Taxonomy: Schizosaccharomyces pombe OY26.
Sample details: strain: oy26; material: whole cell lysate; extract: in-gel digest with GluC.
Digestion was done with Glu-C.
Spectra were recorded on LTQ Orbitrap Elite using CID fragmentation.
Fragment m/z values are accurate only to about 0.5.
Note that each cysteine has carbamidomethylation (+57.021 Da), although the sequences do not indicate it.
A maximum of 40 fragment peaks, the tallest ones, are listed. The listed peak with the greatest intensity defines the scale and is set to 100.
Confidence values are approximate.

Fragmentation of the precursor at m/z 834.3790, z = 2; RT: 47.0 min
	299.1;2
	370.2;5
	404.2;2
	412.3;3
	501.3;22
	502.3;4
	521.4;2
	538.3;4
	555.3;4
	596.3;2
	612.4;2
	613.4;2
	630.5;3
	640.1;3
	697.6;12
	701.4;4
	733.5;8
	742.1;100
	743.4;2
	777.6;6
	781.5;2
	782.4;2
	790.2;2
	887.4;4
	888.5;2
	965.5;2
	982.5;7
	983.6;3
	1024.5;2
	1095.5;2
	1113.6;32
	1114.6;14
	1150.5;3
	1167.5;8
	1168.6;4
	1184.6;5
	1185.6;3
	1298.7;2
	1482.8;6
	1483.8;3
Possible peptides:
  NAPSNAPEGEAEPKADA (99%)
Modifications: none | Monoisotopic mass: 1666.7435 Da | Bonds covered: 10 of 16 | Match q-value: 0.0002 | Protein: Checkpoint signal transducer rad24 (rad24, P42656) | Organism: Schizosaccharomyces pombe | Observed mass: 1666.743 Da | Stretches of unproven order: P3-S4, P7-E8, G9-E10, K14-A17
Fragment ions:
mz,ion
742.1,y15++
1113.6,y11
501.3,y5
1114.6,y11 iso1
1167.5,b12
777.6,y16++
1482.8,y15
1184.6,y12
370.2,b4
887.4,y9
502.3,y5 iso1
1168.6,b12 iso1
701.4,y7
538.3,b6-NH3
555.3,b6
1483.8,y15 iso1
1150.5,b12-NH3
630.5,y6
1185.6,y12 iso1
613.4,y6-NH3
1298.7,y13
612.4,y6-H2O
1095.5,y11-H2O
404.2,y4
888.5,y9 iso1
781.5,b8